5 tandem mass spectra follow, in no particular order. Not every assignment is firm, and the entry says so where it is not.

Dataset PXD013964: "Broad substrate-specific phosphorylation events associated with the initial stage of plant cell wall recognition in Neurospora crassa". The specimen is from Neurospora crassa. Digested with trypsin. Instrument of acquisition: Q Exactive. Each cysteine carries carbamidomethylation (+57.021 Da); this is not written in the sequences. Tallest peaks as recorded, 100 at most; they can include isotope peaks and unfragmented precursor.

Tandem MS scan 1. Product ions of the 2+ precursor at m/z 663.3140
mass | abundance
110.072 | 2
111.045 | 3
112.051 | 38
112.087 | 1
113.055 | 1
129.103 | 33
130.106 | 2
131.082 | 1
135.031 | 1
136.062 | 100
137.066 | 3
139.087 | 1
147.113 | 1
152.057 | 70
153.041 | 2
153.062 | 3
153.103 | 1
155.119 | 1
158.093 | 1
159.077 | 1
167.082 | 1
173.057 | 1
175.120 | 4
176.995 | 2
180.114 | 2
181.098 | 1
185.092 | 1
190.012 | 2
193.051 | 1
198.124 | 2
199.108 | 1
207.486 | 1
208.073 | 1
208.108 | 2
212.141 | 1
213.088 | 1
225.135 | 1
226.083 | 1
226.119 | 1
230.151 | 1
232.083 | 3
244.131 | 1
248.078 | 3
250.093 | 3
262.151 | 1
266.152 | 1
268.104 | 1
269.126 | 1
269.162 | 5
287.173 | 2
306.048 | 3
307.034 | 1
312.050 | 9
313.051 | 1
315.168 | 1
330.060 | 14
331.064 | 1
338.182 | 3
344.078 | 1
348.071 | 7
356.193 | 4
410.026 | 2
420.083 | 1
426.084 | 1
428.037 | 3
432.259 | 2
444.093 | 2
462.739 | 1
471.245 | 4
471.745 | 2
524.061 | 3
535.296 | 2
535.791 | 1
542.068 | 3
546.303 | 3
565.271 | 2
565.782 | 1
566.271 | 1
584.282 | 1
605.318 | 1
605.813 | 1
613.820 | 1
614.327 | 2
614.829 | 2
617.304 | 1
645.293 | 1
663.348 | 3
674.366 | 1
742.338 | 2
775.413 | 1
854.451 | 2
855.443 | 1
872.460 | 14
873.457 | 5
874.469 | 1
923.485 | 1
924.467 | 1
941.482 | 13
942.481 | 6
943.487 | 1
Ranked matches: {"GTKS[Phospho]PTQNGLSR": "firm, 99%"}
Identified fragments: 872.460: y8 | 941.482: y9-H3PO4 | 942.481: y9-H3PO4 iso1 | 873.457: y8 iso1 | 269.162: b3-H2O | 175.120: y1 | 356.193: b4-H3PO4 | 471.245: y9-H3PO4++ | 546.303: y5 | 432.259: y4 | 614.327: precursor-H3PO4++ | 471.745: y9-H3PO4++ iso1 | 535.296: y10-H3PO4++ | 854.451: y8-H2O | 614.829: precursor-H3PO4++ iso1 | 287.173: b3 | 159.077: b2 | 674.366: y6 | 855.443: y8-NH3 | 262.151: y2 | 112.087: imm. R-NH3 | 775.413: y7 | 158.093: y1-NH3 | 131.082: a2 | 584.282: y10++ | 943.487: y9-H3PO4 iso2

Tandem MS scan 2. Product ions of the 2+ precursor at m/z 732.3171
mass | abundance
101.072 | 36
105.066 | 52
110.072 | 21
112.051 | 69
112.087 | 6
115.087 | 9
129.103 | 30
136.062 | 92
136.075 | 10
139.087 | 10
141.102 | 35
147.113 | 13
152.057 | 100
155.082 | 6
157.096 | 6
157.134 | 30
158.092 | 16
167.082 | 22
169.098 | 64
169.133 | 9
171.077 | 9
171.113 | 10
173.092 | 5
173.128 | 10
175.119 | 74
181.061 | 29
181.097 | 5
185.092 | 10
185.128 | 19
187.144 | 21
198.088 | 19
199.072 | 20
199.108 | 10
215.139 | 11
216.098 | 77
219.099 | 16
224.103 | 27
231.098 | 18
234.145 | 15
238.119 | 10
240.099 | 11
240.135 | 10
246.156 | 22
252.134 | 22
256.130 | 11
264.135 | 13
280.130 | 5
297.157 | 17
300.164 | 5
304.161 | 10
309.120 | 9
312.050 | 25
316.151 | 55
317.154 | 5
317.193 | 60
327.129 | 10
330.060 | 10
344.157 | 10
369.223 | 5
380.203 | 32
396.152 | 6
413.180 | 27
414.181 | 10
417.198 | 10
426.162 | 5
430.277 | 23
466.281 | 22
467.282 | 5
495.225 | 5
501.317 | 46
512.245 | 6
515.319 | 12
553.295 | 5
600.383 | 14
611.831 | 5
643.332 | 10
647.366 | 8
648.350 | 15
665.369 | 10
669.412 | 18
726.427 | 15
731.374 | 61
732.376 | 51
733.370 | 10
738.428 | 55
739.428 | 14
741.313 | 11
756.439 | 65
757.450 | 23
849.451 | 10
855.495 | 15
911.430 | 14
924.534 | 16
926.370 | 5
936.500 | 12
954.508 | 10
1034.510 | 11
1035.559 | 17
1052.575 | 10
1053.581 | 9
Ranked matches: {"SQQS[Phospho]VSS[Phospho]VAIAAR": "good, 85%", "SQQS[Phospho]VS[Phospho]SVAIAAR": "speculative, 10%"}
Same sequence; the site is what is uncertain.
Identified fragments, assuming the first: 216.098: b2 | 175.119: y1 | 756.439: y8-H3PO4 | 317.193: y3 | 501.317: y5 | 101.072: imm. Q | 413.180: b4-H3PO4 | 430.277: y4 | 246.156: y2 | 199.072: b2-NH3 | 198.088: b2-H2O | 158.092: y1-NH3 | 600.383: y6 | 344.157: b3 | 327.129: b3-NH3 | 414.181: b4-H3PO4 iso1 | 112.087: imm. R-NH3 | 512.245: b5-H3PO4 | 300.164: y3-NH3

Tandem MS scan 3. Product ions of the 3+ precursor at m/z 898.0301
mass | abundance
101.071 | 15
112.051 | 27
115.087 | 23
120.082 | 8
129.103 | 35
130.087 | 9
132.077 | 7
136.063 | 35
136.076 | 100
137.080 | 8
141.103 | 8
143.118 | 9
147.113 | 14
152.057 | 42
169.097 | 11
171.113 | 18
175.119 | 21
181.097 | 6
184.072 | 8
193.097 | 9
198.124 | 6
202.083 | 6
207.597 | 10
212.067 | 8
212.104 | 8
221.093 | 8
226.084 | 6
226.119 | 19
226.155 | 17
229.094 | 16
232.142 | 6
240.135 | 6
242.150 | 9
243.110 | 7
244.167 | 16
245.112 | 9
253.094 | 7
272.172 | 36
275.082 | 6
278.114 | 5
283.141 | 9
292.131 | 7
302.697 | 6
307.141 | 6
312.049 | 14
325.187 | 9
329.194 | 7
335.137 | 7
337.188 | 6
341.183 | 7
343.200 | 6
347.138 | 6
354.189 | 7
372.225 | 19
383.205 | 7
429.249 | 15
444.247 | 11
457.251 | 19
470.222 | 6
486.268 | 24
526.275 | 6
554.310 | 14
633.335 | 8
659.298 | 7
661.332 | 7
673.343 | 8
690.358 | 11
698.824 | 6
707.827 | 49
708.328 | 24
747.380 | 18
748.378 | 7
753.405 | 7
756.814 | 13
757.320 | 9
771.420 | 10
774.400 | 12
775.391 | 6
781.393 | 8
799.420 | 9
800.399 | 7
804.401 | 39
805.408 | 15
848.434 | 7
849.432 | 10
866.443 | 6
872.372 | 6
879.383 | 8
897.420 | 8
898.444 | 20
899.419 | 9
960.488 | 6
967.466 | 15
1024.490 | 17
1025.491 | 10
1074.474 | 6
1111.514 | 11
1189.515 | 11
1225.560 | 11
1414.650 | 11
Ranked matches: {"NCSKGGASY[Phospho]GGGYQNSGYGGGFGGPQK": "speculative, 30%", "NCSKGGAS[Phospho]YGGGYQNSGYGGGFGGPQK": "speculative, 30%", "NCS[Phospho]KGGASYGGGYQNSGYGGGFGGPQK": "speculative, 20%", "NCSKGGASYGGGY[Phospho]QNSGYGGGFGGPQK": "speculative, 15%"}
Same sequence; the site is what is uncertain.
Identified fragments, assuming the first: 136.076: imm. Y | 804.401: y9 | 129.103: y1-H2O | 486.268: y5 | 372.225: y3 | 747.380: y8 | 1024.490: y11 | 101.071: imm. Q | 805.408: y9 iso1 | 429.249: y4 | 967.466: y10 | 147.113: y1 | 1225.560: y13 | 1111.514: y12 | 690.358: y7 | 1025.491: y11 iso1 | 283.141: GPQ internal | 130.087: y1-NH3 | 633.335: y6 | 120.082: imm. F | 212.104: GGP internal | 137.080: imm. Y iso1 | 335.137: GGGY internal | 748.378: y8 iso1 | 275.082: b2 | 278.114: GGY internal

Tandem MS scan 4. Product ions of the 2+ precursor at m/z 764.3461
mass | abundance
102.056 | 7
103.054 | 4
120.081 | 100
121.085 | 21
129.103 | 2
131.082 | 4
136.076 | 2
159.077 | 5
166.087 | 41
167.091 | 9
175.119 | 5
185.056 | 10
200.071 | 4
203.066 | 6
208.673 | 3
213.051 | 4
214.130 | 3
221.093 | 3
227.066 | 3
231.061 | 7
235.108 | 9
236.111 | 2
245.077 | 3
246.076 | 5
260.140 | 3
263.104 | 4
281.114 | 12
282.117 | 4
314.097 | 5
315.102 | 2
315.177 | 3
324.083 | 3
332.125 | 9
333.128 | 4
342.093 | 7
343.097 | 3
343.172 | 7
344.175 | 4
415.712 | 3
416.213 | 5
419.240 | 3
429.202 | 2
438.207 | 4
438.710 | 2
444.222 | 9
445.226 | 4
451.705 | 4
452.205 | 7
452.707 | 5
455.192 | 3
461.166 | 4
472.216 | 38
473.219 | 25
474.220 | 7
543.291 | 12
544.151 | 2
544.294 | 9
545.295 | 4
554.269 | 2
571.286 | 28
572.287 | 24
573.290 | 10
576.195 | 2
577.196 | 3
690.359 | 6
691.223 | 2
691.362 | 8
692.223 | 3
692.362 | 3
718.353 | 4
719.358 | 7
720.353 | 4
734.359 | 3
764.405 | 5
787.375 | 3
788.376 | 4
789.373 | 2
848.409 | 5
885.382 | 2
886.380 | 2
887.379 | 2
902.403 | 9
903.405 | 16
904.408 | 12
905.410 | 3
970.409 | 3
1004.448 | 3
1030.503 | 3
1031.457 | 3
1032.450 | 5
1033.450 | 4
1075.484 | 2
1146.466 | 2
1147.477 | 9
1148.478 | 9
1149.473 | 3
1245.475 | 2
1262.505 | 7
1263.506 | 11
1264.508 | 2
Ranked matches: {"SAAGLS[Phospho]LNSNNPFR": "good, 90%"}
Identified fragments: 120.081: imm. F | 473.219: NNPF internal | 121.085: imm. F iso1 | 474.220: NNPF internal iso1 | 159.077: b2 | 848.409: y7 | 175.119: y1 | 131.082: a2 | 419.240: y3 | 734.359: y6 | 1030.503: y9-H3PO4

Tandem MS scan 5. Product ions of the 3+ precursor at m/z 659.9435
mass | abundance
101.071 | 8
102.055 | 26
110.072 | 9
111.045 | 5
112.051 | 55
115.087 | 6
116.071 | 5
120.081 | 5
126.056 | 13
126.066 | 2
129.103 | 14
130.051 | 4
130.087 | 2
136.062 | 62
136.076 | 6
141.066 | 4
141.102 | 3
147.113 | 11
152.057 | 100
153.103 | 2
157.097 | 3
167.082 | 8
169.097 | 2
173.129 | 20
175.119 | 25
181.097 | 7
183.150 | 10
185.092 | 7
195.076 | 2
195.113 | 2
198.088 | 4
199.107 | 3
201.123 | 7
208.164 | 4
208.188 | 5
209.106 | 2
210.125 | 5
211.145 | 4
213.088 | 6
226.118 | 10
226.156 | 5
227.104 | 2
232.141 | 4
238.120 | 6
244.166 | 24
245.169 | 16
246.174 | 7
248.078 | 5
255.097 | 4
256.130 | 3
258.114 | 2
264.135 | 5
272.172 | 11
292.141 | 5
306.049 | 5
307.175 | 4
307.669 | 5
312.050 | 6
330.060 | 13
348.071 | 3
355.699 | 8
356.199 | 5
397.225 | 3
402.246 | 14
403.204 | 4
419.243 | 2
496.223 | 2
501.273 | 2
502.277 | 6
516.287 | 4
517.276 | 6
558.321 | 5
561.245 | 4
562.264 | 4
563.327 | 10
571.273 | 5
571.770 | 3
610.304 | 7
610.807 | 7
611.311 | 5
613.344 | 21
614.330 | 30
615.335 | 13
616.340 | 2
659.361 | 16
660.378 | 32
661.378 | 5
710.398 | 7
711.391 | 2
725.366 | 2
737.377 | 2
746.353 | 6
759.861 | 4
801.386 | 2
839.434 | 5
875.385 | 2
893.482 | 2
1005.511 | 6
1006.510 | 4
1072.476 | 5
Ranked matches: {"S[Phospho]RVEYEEGGT[Phospho]PPLGNGR": "good, 90%"}
Identified fragments: 102.055: imm. E | 175.119: y1 | 613.344: y6 | 355.699: y7++ | 710.398: y7 | 136.076: imm. Y | 746.353: b6-H3PO4 | 356.199: y7++ iso1 | 307.175: y6++ | 232.141: y2 | 516.287: y5 | 403.204: y4 | 397.225: y8-H3PO4++ | 875.385: b7-H3PO4